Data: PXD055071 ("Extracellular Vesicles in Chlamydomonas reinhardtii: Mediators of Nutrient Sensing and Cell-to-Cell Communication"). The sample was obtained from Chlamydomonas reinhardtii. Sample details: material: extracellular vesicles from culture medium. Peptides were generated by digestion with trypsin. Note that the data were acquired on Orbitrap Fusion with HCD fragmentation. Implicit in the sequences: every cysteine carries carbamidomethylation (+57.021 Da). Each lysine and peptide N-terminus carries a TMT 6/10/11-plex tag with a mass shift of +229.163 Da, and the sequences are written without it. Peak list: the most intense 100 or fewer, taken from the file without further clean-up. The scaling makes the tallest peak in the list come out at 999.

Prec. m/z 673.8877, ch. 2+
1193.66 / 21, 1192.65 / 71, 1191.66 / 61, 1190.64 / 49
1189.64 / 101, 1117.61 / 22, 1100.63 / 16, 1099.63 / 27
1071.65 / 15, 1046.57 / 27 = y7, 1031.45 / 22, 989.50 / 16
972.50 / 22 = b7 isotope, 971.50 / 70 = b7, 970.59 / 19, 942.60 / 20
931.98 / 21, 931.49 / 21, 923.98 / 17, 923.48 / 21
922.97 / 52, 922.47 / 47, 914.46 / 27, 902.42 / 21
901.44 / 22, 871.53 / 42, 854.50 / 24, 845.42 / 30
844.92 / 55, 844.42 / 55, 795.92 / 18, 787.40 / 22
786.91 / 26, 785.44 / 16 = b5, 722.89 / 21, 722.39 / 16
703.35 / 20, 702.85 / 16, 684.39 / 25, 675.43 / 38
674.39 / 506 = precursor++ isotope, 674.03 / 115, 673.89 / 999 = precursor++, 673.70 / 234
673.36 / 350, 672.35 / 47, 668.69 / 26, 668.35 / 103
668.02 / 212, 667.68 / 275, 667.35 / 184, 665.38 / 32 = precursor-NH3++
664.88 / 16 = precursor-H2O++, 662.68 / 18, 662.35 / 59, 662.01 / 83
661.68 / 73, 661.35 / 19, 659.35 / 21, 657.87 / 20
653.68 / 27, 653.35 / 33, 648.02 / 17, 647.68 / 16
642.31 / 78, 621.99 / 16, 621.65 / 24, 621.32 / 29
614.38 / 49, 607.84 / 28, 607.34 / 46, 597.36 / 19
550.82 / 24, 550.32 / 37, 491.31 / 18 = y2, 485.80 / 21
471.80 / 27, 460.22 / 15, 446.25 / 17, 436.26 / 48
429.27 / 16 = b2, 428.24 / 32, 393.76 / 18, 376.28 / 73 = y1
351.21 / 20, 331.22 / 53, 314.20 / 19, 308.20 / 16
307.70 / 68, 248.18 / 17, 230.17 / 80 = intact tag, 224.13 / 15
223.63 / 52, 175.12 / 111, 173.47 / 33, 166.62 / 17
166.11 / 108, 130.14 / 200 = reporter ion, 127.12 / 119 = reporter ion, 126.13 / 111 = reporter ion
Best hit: AQQDLADK
Reliability: 90%
Close rivals: none in contention
Calculated mass: 1345.7607 Da; Explained intensity: 36%; Backbone bonds with an ion: 5 of 7; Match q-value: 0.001; Order taken from the database: Q3-L5